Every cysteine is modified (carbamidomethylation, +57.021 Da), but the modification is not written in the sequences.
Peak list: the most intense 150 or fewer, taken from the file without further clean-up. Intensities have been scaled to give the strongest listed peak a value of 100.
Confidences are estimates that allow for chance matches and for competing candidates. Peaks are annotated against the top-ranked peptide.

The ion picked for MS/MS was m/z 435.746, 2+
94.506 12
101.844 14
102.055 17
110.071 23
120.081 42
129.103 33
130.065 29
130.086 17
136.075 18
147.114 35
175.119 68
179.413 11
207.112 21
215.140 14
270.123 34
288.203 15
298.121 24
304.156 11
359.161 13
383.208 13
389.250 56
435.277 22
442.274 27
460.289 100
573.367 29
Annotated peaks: {"175.119": "y_1 +R", "288.203": "y_2 +L", "389.250": "y_3 +T", "460.289": "y_4 +A", "573.367": "y_5 +L", "298.121": "b_2 +[Gln->pyro-Glu]-QW", "442.274": "y_4-H2O", "270.123": "a_2", "383.208": "a_3", "215.140": "int(TL)"}
Peptide call: [Gln->pyro-Glu]-QWLATLR - 99%
Elemental formula: C41H63N11O10
Theoretical neutral mass: 869.4759 Da
Matched intensity: 55%
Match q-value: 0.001
Protein's organism: Cupriavidus metallidurans
Observed mass: 869.477 Da
Stretches of unproven order: Q1-W2

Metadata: Source organism: Cupriavidus metallidurans CH34. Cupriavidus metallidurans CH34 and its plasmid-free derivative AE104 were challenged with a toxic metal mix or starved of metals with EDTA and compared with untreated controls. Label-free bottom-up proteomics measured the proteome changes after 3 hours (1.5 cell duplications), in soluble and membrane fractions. Sample conditions: medium: Tris-buffered mineral salt medium with sodium gluconate. The peptides come from proteins digested with trypsin. Precursors were fragmented using HCD; instrument: Orbitrap Exploris 480.